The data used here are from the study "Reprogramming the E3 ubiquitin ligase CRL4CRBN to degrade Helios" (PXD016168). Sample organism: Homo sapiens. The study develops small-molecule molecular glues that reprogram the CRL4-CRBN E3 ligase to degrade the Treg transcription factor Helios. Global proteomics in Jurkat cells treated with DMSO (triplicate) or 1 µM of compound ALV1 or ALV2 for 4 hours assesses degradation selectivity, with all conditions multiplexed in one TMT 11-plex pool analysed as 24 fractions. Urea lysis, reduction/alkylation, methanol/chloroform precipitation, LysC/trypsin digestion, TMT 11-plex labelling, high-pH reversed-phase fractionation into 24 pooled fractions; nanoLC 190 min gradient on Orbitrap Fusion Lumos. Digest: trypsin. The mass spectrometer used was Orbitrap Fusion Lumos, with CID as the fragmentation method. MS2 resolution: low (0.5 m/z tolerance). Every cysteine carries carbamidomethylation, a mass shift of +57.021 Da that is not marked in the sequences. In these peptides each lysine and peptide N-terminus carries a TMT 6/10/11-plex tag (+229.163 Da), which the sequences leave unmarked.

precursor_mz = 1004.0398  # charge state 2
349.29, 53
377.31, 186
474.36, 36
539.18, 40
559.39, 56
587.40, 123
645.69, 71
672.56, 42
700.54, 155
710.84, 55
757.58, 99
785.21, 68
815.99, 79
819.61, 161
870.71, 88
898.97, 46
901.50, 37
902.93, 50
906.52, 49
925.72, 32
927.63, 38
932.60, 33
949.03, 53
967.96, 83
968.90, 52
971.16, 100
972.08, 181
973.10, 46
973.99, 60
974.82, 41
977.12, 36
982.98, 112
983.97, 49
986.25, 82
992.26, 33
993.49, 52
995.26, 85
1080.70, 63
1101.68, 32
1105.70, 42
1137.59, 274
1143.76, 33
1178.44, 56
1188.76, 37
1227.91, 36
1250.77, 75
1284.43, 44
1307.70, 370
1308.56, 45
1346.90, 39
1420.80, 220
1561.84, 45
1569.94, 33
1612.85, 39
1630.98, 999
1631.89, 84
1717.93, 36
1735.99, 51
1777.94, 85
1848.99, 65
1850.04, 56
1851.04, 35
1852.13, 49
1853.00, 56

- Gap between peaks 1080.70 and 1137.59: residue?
  Peak-to-peak difference 56.89; matches glycine (G), residue mass 57.02.

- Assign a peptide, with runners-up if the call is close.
  1) FPILGLGSSSGTNTSSPR 99%

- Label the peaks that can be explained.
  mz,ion
349.29,a(1)
377.31,b(1)
474.36,b(2)
559.39,a(3)
587.40,b(3)
672.56,a(4)
700.54,b(4)
757.58,b(5)
815.99,y(17)^2+
819.61,y(8)
870.71,b(6)
906.52,y(9)
927.63,b(7)
993.49,y(10)
995.26,prec-H2O^2+
1080.70,y(11)
1101.68,b(9)
1137.59,y(12)
1188.76,b(10)
1227.91,b(11)-H2O
1250.77,y(13)
1307.70,y(14)
1308.56,y(14) iso1
1346.90,b(12)
1420.80,y(15)
1561.84,b(14)
1612.85,y(17)-H2O
1630.98,y(17)
1717.93,b(16)-H2O
1735.99,b(16)

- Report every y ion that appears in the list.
  y8, y9, y10, y11, y12, y13, y14, y15 and y17.

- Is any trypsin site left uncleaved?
  No, none.